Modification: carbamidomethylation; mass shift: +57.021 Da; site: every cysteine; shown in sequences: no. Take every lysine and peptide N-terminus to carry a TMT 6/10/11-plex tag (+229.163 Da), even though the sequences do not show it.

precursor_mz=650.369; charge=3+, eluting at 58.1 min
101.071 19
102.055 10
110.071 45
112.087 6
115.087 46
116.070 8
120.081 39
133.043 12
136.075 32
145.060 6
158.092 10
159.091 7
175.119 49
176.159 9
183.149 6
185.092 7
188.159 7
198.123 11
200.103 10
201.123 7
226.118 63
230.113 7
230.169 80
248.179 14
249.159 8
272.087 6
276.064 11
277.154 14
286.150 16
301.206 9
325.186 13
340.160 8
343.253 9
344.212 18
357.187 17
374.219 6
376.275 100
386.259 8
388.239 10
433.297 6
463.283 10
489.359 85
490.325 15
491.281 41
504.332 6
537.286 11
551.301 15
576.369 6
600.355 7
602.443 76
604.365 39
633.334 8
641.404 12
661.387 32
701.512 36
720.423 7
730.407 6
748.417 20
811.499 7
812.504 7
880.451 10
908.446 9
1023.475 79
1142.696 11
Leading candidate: NFLGSCDPQVILK - 99%
Modified residues: only the fixed ones | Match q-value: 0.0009 | From protein: Kinetochore-associated protein 1 (KNTC1, P50748) | Organism: Homo sapiens | Precursor neutral mass: 1948.085 Da
Fragment matches: 376.275 y1, 489.359 y2, 602.443 y3, 701.512 y4, 344.212 b1, 491.281 b2, 604.365 b3, 661.387 b4, 748.417 b5, 908.446 b6, 1023.475 b7, 730.407 b5-H2O, 463.283 a2, 576.369 a3, 720.423 a5, 880.451 a6, 145.060 internal GS, 198.123 internal PQ-CO, 226.118 internal PQ, 276.064 internal CD, 325.186 internal PQV, 101.071 immonium Q, 120.081 immonium F, 133.043 immonium C(cam), 230.169 intact tag

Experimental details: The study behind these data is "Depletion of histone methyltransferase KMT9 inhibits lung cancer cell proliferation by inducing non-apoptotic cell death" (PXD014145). Source organism: Homo sapiens. Sample conditions: strain: A549; material: cells; time: 3 days after transfection; medium: DMEM with 10% fetal calf serum; mixed conditions: siControl and siKMT9alpha knock-down, 4 replicates each. Digested with trypsin. The peptide ions were fragmented by HCD; the mass spectrometer was Q Exactive.